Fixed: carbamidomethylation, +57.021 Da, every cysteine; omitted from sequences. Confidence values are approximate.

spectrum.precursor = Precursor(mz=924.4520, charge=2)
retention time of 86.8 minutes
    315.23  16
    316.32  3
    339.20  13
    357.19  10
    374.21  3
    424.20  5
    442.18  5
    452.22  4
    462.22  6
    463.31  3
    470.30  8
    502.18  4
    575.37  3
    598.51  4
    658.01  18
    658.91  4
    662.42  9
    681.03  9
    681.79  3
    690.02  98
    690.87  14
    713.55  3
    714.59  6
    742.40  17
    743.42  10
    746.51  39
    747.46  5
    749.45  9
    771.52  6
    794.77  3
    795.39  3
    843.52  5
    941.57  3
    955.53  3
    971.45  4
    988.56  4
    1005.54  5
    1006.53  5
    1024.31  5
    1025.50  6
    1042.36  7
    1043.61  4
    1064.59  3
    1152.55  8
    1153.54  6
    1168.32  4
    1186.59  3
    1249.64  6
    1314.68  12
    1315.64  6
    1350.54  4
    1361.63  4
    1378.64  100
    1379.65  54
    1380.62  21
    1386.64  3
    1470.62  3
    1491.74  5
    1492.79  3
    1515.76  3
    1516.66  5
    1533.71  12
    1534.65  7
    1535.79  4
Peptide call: EINLPEM[Oxidation]QAGSSIM[Oxidation]PAK - 0.90
Precursor error: +4.8 ppm | Bond coverage: 11 of 16 | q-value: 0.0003 | Neutral mass: 1846.889 Da | Residues whose order the peaks leave open: E1-N3, P5-E6, P15-K17
Fragment annotation: y3 (315.23), y4 (462.22), y5 (575.37), y6 (662.42), y7 (749.45), y10 (1005.54), y11 (1152.55), y13 (1378.64), y13 2+ (690.02), y14 (1491.74), y14 2+ (746.51), b3 (357.19), b4 (470.30), b7 (843.52), b8 (971.45), b9 (1042.36), b11 (1186.59), b13 (1386.64), b14 (1533.71), y10-NH3 (988.56), y13-NH3 (1361.63), y13-H2O 2+ (681.03), b3-H2O (339.20), b4-H2O (452.22), b9-NH3 (1025.50), b14-H2O (1515.76), b14-NH3 (1516.66), y11 isotope (1153.54), y13 isotope (1379.65), y14 isotope (1492.79), b14 isotope (1534.65)

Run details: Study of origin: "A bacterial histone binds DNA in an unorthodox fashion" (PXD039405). The digest was prepared with trypsin. Note that fragmentation was by CID. Fragment m/z values are accurate only to about 0.5.